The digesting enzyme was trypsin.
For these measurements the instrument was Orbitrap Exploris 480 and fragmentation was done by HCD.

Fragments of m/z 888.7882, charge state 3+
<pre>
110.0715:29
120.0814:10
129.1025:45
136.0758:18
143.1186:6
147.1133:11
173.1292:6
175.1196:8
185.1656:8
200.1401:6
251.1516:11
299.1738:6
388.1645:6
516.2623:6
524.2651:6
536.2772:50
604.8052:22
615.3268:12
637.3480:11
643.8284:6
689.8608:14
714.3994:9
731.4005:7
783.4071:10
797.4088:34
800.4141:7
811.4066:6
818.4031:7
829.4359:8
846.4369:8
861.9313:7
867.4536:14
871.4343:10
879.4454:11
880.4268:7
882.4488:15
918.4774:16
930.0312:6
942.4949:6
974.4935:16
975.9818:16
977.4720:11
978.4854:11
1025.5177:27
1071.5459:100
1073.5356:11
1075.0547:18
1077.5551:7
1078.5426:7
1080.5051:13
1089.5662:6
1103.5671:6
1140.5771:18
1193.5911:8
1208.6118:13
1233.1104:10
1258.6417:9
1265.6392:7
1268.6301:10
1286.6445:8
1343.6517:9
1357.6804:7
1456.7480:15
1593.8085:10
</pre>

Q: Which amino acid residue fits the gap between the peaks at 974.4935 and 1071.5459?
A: The observed gap, 97.0524, agrees with the residue mass of proline (P), 97.0528.

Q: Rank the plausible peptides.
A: KAGQMVVDITGGEGIHPPNLMVGGMR
Estimated confidence: 0.99

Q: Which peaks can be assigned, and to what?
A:
110.0715  immonium H
175.1196  y_1
200.1401  b_2
251.1516  internal IH
388.1645  internal AGQM
516.2623  b_5
536.2772  y_10++
604.8052  y_11++
615.3268  b_6
643.8284  b_13++
689.8608  y_13++
714.3994  b_7
797.4088  b_16++
811.4066  y_16++
829.4359  b_8
861.9313  y_17++
918.4774  y_18++
974.4935  y_9
975.9818  y_19++
1025.5177  y_20++
1071.5459  y_10
1073.5356  b_21++
1075.0547  y_21++
1140.5771  y_22++
1208.6118  y_11
1233.1104  y_24++
1258.6417  a_13
1268.6301  y_25++
1286.6445  b_13
1456.7480  b_15
1593.8085  b_16

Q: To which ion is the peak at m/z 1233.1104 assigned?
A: The peak at m/z 1233.1104 is y_24++: the last 24 residues (GQMVVDITGGEGIHPPNLMVGGMR), charge 2+.

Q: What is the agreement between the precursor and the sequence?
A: Referenced to the computed m/z of 888.7855, the error is +3.1 ppm.